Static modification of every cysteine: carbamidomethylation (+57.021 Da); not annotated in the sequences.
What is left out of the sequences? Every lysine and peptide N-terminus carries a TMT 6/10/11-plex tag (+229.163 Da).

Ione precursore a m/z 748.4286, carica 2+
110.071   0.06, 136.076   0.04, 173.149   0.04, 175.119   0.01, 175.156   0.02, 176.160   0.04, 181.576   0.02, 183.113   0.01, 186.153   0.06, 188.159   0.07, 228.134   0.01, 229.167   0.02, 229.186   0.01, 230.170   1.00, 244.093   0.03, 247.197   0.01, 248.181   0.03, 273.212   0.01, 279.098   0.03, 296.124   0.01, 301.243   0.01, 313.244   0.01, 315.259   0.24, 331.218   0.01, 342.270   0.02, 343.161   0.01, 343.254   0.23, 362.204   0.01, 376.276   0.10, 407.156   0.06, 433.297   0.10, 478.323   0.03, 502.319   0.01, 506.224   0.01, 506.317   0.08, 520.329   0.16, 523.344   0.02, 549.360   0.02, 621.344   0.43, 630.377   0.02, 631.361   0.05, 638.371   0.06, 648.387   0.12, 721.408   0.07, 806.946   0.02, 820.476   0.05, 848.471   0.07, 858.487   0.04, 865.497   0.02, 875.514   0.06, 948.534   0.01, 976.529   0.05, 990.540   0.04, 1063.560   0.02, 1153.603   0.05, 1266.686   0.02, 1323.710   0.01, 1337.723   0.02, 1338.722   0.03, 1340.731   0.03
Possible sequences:
- IYDQVQSGK 0.99
Modifications: only the fixed ones | Molecular formula: C61[13C]8H112N14[15N]2O20 | Error: -1.4 ppm | Intensity explained: 79% | Cleavages seen: 7 of 8 | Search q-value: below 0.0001 | Residues the ladder does not order: Q4-V5
Interpreted peaks: cleaved tag (230.170), b3 (621.344), a1 (315.259), b1 (343.254), y3 (520.329), y4 (648.387), y2 (433.297), y1 (376.276), b2 (506.317), b5 (848.471), int. YDQ (407.156), y6 (875.514), y8 (1153.603), y4-17 (631.361), b6 (976.529), a5 (820.476), Imm-Y (136.076), y7 (990.540), y6-17 (858.487), int. DQ (244.093), a2 (478.323), int. YD (279.098), y4-18 (630.377), b7 (1063.560), int. QV (228.134), int. DQV (343.161), y3-18 (502.319), int. YDQV (506.224), a6 (948.534)

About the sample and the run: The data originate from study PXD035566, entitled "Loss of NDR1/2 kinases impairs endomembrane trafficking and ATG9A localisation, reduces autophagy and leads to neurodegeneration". The material is from Mus musculus. Sample conditions: strain: C57BL/6J background; material: hippocampus; time: postnatal day 20; extract: total proteome (phospho-enrichment flow-through), high-pH reversed-phase fraction; tmt mix: 5 control and 5 Ndr1/2 double knockout hippocampi; fraction: high-pH fraction 4. The digest was prepared with trypsin. The peptide ions were fragmented by HCD; the mass spectrometer was Orbitrap Eclipse.